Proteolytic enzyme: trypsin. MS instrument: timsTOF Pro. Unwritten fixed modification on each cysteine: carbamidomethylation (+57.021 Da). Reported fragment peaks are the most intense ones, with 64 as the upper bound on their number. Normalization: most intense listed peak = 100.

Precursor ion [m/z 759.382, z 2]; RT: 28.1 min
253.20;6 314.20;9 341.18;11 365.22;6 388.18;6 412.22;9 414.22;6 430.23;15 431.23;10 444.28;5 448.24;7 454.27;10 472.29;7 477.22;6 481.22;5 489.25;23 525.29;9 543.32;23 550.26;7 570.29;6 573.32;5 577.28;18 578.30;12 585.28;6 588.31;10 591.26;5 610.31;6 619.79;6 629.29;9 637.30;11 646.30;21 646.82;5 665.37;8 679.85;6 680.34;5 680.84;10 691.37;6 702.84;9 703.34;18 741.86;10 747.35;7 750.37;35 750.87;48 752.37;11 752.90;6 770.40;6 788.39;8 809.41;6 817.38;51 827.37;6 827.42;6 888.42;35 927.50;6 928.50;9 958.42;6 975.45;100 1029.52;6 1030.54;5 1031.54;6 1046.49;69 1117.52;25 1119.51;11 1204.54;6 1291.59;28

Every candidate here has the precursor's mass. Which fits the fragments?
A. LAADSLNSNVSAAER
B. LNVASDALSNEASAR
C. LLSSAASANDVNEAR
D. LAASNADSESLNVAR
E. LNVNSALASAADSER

Chosen: C (LLSSAASANDVNEAR). Ion types: b and y; matched: 1 for A, 1 for B, 15 for C, 1 for D and 1 for E.

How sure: 0.99
Matched peaks: a5 at 444.28; b5-H2O at 454.27; b5 at 472.29; y4 at 489.25; b6-H2O at 525.29; b6 at 543.32; y11-H2O^2 at 550.26; y5-H2O at 570.29; y5 at 588.31; y13-H2O^2 at 637.30; y13^2 at 646.30; y14^2 at 702.84; y6 at 703.34; p-H2O^2 at 750.37; p-NH3^2 at 750.87; y7 at 817.38; y8 at 888.42; y9-NH3 at 958.42; y9 at 975.45; b11 at 1029.52; y10 at 1046.49; y11 at 1117.52; y12 at 1204.54; y13 at 1291.59